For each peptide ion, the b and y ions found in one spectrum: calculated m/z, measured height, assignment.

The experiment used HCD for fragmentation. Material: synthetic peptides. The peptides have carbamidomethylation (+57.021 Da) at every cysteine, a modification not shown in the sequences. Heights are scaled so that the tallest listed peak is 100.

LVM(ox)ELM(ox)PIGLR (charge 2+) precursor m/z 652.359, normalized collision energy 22
	Mz 546.283 Int 100 <y9 2+>
	Mz 555.361 Int 54 <y5>
	Mz 702.397 Int 31 <y6>
	Mz 345.224 Int 21 <y3>
	Mz 749.357 Int 21 <b6>
	Mz 1091.559 Int 21 <y9>
	Mz 944.523 Int 20 <y8>
	Mz 360.195 Int 17 <b3>
	Mz 213.160 Int 15 <b2>
	Mz 595.817 Int 14 <y10 2+>
	Mz 602.322 Int 14 <b5>
	Mz 815.481 Int 14 <y7>
	Mz 489.238 Int 13 <b4>
	Mz 175.119 Int 7 <y1>
	Mz 959.494 Int 6 <b8>
	Mz 1129.600 Int 3 <b10>
	Mz 288.203 Int 2 <y2>
	Mz 458.309 Int 1 <y4>

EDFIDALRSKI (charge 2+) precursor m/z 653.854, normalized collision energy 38
	Mz 802.478 Int 100 <y7>
	Mz 245.077 Int 59 <b2>
	Mz 687.451 Int 42 <y6>
	Mz 915.562 Int 35 <y8>
	Mz 392.145 Int 21 <b3>
	Mz 616.414 Int 13 <y5>
	Mz 1062.631 Int 11 <y9>
	Mz 503.330 Int 10 <y4>
	Mz 458.285 Int 4 <y8 2+>
	Mz 531.819 Int 4 <y9 2+>
	Mz 347.229 Int 3 <y3>
	Mz 401.743 Int 3 <y7 2+>
	Mz 588.306 Int 3 <b10 2+>
	Mz 132.102 Int 2 <y1>
	Mz 260.197 Int 2 <y2>
	Mz 344.229 Int 2 <y6 2+>
	Mz 960.479 Int 2 <b8>
	Mz 1177.658 Int 2 <y10>
	Mz 589.332 Int 1 <y10 2+>
	Mz 1175.605 Int 1 <b10>

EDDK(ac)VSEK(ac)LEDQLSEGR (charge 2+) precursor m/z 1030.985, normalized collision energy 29
	Mz 1432.691 Int 100 <y12>
	Mz 448.215 Int 51 <y4>
	Mz 1046.511 Int 51 <y9>
	Mz 530.209 Int 50 <b4>
	Mz 933.427 Int 49 <y8>
	Mz 232.140 Int 37 <y2>
	Mz 689.358 Int 37 <y6>
	Mz 1216.617 Int 37 <y10>
	Mz 804.385 Int 36 <y7>
	Mz 629.278 Int 23 <b5>
	Mz 561.299 Int 22 <y5>
	Mz 1345.659 Int 22 <y11>
	Mz 1531.760 Int 20 <y13>
	Mz 361.183 Int 16 <y3>
	Mz 175.119 Int 6 <y1>
	Mz 915.418 Int 5 <b15 2+>
	Mz 1015.458 Int 5 <b8>
	Mz 845.352 Int 4 <b7>
	Mz 673.333 Int 3 <y11 2+>
	Mz 716.310 Int 3 <b6>
	Mz 1128.542 Int 3 <b9>
	Mz 245.077 Int 1 <b2>

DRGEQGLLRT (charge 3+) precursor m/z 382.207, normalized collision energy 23
	Mz 389.251 Int 100 <y3>
	Mz 559.356 Int 44 <y5>
	Mz 643.279 Int 30 <b6>
	Mz 458.199 Int 26 <b4>
	Mz 502.335 Int 18 <y4>
	Mz 276.167 Int 14 <y2>
	Mz 251.671 Int 7 <y4 2+>
	Mz 322.143 Int 7 <b6 2+>
	Mz 586.258 Int 7 <b5>
	Mz 293.633 Int 6 <b5 2+>
	Mz 195.129 Int 4 <y3 2+>
	Mz 120.066 Int 3 <y1>
	Mz 229.603 Int 3 <b4 2+>
	Mz 272.135 Int 3 <b2>
	Mz 329.157 Int 3 <b3>
	Mz 344.211 Int 2 <y6 2+>
	Mz 756.363 Int 2 <b7>
	Mz 280.182 Int 1 <y5 2+>
	Mz 378.685 Int 1 <b7 2+>
	Mz 513.278 Int 1 <b9 2+>

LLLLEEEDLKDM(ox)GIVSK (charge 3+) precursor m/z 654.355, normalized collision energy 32
	Mz 227.175 Int 100 <b2>
	Mz 867.945 Int 48 <y15 2+>
	Mz 811.403 Int 40 <y14 2+>
	Mz 234.145 Int 33 <y2>
	Mz 754.861 Int 33 <y13 2+>
	Mz 340.259 Int 19 <b3>
	Mz 333.213 Int 18 <y3>
	Mz 690.340 Int 16 <y12 2+>
	Mz 893.476 Int 11 <y8>
	Mz 765.381 Int 10 <y7>
	Mz 147.113 Int 9 <y1>
	Mz 650.354 Int 8 <y6>
	Mz 625.818 Int 7 <y11 2+>
	Mz 924.487 Int 7 <y16 2+>
	Mz 503.784 Int 6 <y9 2+>
	Mz 1006.560 Int 6 <y9>
	Mz 1121.587 Int 5 <y10>
	Mz 503.319 Int 4 <y5>
	Mz 1250.630 Int 4 <y11>
	Mz 1379.672 Int 3 <y12>
	Mz 447.242 Int 2 <y8 2+>
	Mz 1508.715 Int 2 <y13>
	Mz 446.297 Int 1 <y4>

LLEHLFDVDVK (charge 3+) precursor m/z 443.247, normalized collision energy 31
	Mz 246.181 Int 100 <y2>
	Mz 486.761 Int 43 <y8 2+>
	Mz 147.113 Int 41 <y1>
	Mz 722.372 Int 32 <y6>
	Mz 835.456 Int 27 <y7>
	Mz 607.824 Int 24 <y10 2+>
	Mz 493.277 Int 19 <b4>
	Mz 460.277 Int 17 <y4>
	Mz 575.304 Int 16 <y5>
	Mz 551.282 Int 13 <y9 2+>
	Mz 361.208 Int 11 <y3>
	Mz 868.456 Int 9 <b7>
	Mz 227.175 Int 8 <b2>
	Mz 606.361 Int 6 <b5>
	Mz 972.515 Int 6 <y8>
	Mz 434.732 Int 2 <b7 2+>
	Mz 753.429 Int 2 <b6>
	Mz 247.142 Int 1 <b4 2+>

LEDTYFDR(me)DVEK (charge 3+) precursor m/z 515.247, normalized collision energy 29
	Mz 651.304 Int 100 <y10 2+>
	Mz 715.825 Int 63 <y11 2+>
	Mz 593.791 Int 28 <y9 2+>
	Mz 243.134 Int 20 <b2>
	Mz 543.267 Int 14 <y8 2+>
	Mz 147.113 Int 13 <y1>
	Mz 922.463 Int 9 <y7>
	Mz 276.155 Int 8 <y2>
	Mz 375.224 Int 8 <y3>
	Mz 461.735 Int 6 <y7 2+>
	Mz 660.367 Int 6 <y5>
	Mz 1085.526 Int 5 <y8>
	Mz 775.394 Int 4 <y6>
	Mz 330.687 Int 1 <y5 2+>
	Mz 358.161 Int 1 <b3>
	Mz 1186.574 Int 1 <y9>

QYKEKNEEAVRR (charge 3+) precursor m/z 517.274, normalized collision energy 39
	Mz 565.799 Int 100 <y9 2+>
	Mz 501.278 Int 93 <y8 2+>
	Mz 629.847 Int 89 <y10 2+>
	Mz 175.119 Int 69 <y1>
	Mz 437.230 Int 31 <y7 2+>
	Mz 251.166 Int 23 <y4 2+>
	Mz 315.688 Int 21 <y5 2+>
	Mz 711.378 Int 19 <y11 2+>
	Mz 688.352 Int 9 <b11 2+>
	Mz 380.209 Int 7 <y6 2+>
	Mz 430.288 Int 4 <y3>
	Mz 759.411 Int 4 <y6>
	Mz 292.129 Int 3 <b2>
	Mz 331.220 Int 3 <y2>
	Mz 873.454 Int 3 <y7>

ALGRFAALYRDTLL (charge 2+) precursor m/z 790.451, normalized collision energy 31
	Mz 617.838 Int 100 <b11 2+>
	Mz 398.251 Int 17 <b4>
	Mz 800.478 Int 17 <b8>
	Mz 1182.652 Int 16 <y10>
	Mz 1035.583 Int 13 <y9>
	Mz 560.325 Int 12 <b10 2+>
	Mz 964.546 Int 11 <y8>
	Mz 185.128 Int 9 <b2>
	Mz 780.425 Int 9 <y6>
	Mz 893.509 Int 7 <y7>
	Mz 616.357 Int 6 <b6>
	Mz 617.362 Int 6 <y5>
	Mz 687.394 Int 6 <b7>
	Mz 698.391 Int 6 <y12 2+>
	Mz 963.541 Int 6 <b9>